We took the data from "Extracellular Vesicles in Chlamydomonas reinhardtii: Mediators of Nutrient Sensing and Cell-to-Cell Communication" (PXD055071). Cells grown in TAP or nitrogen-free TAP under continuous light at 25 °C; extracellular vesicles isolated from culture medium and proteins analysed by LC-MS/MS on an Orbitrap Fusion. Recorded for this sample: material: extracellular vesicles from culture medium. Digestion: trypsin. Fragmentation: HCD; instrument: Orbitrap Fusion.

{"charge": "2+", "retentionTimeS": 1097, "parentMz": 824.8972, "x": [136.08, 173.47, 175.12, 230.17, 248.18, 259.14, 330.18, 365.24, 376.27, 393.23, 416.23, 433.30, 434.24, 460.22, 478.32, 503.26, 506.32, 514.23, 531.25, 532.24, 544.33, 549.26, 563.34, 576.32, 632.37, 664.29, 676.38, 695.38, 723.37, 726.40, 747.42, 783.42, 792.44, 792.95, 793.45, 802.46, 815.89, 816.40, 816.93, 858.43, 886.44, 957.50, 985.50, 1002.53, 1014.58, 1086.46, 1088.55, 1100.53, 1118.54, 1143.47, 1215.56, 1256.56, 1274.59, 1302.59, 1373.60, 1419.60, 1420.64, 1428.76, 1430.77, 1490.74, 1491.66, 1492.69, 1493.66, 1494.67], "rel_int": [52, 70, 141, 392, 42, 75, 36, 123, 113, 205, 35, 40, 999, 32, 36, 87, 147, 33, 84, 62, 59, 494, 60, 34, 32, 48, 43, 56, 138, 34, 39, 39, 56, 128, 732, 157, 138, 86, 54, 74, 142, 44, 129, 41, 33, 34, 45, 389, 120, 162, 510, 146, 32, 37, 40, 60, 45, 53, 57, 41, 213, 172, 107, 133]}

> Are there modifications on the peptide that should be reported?
Yes, as follows: a TMT 6/10/11-plex tag on the N-terminus, carbamidomethylation on C4 and deamidation on N8.

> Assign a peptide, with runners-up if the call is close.
[TMT6plex]-YLGC[Carbamidomethyl]YVDN[Deamidated]SATR
P(correct): 99%
Close rivals: none

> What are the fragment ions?
y4 434.24; b8 1215.56; y5 549.26; intact tag 230.17; b7 1100.53; b1 393.23; y10 1143.47; b2 506.32; y11 1256.56; b5 886.44; y1 175.12; p-H2O 2+ 815.89; b4 723.37; b6 985.50; a1 365.24; y5-H2O 531.25; y2-NH3 259.14; y5-NH3 532.24; b3 563.34; a4 695.38; imm(Y) 136.08; y6 664.29; b9 1302.59; y3-NH3 330.18; a2 478.32; y4-H2O 416.23; y9 1086.46; a9 1274.59

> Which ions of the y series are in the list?
y1, y4, y5, y6, y9, y10 and y11.

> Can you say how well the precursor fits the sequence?
Using the theoretical m/z of 824.8956, one obtains an error of +2.0 ppm.

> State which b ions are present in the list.
b1, b2, b3, b4, b5, b6, b7, b8 and b9.

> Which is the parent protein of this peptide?
WSC domain-containing protein (CHLRE_10g427800v5, A0A2K3D9L8), residues 776 to 787.